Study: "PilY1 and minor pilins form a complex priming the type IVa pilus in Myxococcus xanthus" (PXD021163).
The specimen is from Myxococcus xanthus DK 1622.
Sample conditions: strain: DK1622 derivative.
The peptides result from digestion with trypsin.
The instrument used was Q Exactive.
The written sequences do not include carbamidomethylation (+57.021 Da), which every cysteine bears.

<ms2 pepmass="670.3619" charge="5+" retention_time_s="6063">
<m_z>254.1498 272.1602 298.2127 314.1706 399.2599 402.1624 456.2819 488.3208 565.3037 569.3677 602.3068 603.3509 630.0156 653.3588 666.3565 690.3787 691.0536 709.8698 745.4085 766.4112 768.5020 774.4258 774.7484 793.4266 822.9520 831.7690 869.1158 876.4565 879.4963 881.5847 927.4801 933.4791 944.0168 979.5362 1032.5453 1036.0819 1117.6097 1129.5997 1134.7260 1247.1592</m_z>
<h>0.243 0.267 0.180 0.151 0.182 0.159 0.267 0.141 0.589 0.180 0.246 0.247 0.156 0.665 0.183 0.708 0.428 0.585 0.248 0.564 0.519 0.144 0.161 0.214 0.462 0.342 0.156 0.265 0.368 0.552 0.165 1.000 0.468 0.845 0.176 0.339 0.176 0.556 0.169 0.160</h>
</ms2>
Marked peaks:
m/z 979.54: y17^2
m/z 653.36: y17^3
m/z 709.87: y12^2
m/z 766.41: y13^2
m/z 944.02: y16^2
m/z 822.95: y14^2
m/z 691.05: y18^3
m/z 879.50: y15^2
m/z 831.77: y22^3
m/z 1036.08: y18^2
m/z 272.16: ITG internal
m/z 456.28: b5
m/z 745.41: y19^3
m/z 602.31: y10^2
m/z 254.15: ITG-18 internal
m/z 793.43: y21^3
m/z 666.36: y11^2
m/z 399.26: b4
m/z 569.37: b6
m/z 298.21: b3
m/z 1117.61: y19^2
m/z 1247.16: y22^2
m/z 402.16: TGQD internal
m/z 314.17: LAE internal
m/z 774.43: y20^3
Putative peptide: ALITGITGQDGSYLAELLLSKGYEVHGMVRR
Confidence in the match: very high
Modifications: none; Calculated mass: 3346.7707 Da; Cleavages seen: 17 of 30; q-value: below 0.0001; Protein: GDP-mannose 4,6-dehydratase (gmd, Q1D1J6); Protein positions: 6-36; Measured neutral mass: 3346.773 Da
Likely co-fragmented peptide: SKLLLGGVLPVGWSDVTLR (3+), giving y4 488.32, y6 690.38, b8 768.50, y7 876.46, b9 881.58, y8 933.48, y9 1032.55, y10 1129.60, b12 1134.73